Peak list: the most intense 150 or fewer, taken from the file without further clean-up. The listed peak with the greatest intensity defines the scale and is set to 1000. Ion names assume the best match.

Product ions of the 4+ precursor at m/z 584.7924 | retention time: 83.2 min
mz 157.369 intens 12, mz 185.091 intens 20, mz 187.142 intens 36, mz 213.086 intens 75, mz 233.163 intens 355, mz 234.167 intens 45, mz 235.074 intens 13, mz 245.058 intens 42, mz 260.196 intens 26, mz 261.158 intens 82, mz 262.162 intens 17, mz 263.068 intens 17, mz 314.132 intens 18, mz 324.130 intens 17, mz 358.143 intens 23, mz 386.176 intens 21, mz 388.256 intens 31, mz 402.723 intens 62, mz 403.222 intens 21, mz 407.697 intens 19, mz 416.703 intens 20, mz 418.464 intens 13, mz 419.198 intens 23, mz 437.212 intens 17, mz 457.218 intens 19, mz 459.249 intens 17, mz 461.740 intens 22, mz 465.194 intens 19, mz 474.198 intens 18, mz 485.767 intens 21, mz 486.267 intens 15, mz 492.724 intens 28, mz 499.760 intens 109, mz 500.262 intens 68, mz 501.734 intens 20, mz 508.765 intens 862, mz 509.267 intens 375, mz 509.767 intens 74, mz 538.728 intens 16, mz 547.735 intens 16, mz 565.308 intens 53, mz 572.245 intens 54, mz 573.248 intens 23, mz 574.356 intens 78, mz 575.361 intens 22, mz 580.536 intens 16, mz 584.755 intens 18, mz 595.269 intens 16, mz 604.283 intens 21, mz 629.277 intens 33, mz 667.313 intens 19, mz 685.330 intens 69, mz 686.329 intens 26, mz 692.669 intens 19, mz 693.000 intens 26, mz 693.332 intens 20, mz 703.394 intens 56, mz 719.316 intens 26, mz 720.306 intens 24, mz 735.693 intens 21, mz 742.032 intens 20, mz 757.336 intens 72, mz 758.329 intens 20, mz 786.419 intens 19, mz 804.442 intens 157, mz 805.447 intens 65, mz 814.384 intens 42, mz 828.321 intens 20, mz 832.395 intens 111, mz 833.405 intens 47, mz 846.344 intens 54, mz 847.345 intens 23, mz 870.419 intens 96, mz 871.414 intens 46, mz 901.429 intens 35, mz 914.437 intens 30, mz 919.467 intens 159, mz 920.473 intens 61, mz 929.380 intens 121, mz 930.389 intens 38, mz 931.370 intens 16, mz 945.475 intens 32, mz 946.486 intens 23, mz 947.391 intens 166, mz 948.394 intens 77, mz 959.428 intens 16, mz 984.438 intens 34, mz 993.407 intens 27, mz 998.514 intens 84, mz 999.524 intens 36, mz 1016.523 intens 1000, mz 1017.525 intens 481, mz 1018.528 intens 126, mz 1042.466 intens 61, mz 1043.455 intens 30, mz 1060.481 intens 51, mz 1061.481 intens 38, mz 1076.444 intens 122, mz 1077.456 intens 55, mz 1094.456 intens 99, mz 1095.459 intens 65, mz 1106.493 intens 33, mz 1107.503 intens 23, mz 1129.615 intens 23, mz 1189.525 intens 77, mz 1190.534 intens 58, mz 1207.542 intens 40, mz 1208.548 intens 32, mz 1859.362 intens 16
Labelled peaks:
| m/z | ion |
|---|---|
| 185.09 | internal PD-CO |
| 213.09 | internal PD |
| 233.16 | a2 |
| 234.17 | a2 isotope |
| 235.07 | internal C(cm)T-CO |
| 245.06 | internal C(cm)T-H2O |
| 260.20 | y2 |
| 261.16 | b2 |
| 262.16 | b2 isotope |
| 263.07 | internal C(cm)T |
| 314.13 | internal PDT |
| 324.13 | internal HAD |
| 388.26 | y3 |
| 402.72 | y6^2 |
| 403.22 | y6^2 isotope |
| 407.70 | b7-H2O^2 |
| 416.70 | b7^2 |
| 437.21 | internal HADI |
| 457.22 | internal TFHA |
| 499.76 | y8-H2O^2 |
| 500.26 | y8-H2O^2 isotope |
| 508.77 | y8^2 |
| 509.27 | y8^2 isotope |
| 509.77 | y8^2 2nd isotope |
| 565.31 | y9^2 |
| 574.36 | y4 |
| 575.36 | y4 isotope |
| 580.54 | precursor-NH3^4 |
| 595.27 | b10-H2O^2 |
| 604.28 | b10^2 |
| 629.28 | internal PDTEK(cm) |
| 692.67 | y17^3 |
| 693.00 | b17^3 |
| 693.33 | b17^3 isotope |
| 703.39 | y5 |
| 757.34 | internal PDTEK(cm)Q |
| 786.42 | y6-H2O |
| 804.44 | y6 |
| 805.45 | y6 isotope |
| 814.38 | b7-H2O |
| 832.40 | b7 |
| 833.41 | b7 isotope |
| 914.44 | y15^2 |
| 919.47 | y7 |
| 920.47 | y7 isotope |
| 945.48 | b8 |
| 946.49 | b8 isotope |
| 998.51 | y8-H2O |
| 999.52 | y8-H2O isotope |
| 1016.52 | y8 |
| 1017.53 | y8 isotope |
| 1018.53 | y8 2nd isotope |
| 1106.49 | b9 |
| 1107.50 | b9 isotope |
| 1129.62 | y9 |
| 1189.53 | b10-H2O |
| 1190.53 | b10-H2O isotope |
| 1207.54 | b10 |
| 1208.55 | b10 isotope |
Call: LFTFHADIC(cm)TLPDTEK(cm)QIK
Estimated confidence: moderate, 75%

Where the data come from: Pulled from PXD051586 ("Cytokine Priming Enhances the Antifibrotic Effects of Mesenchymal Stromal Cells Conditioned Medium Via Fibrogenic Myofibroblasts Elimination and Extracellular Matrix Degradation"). The biological source of the sample is Homo sapiens. Sample conditions: strain: adipose-derived mesenchymal stromal cells; material: conditioned medium; treatment: none (resting); extract: proteins retained on 3 kDa filter. Protease: trypsin. Analysis was carried out on Orbitrap Fusion.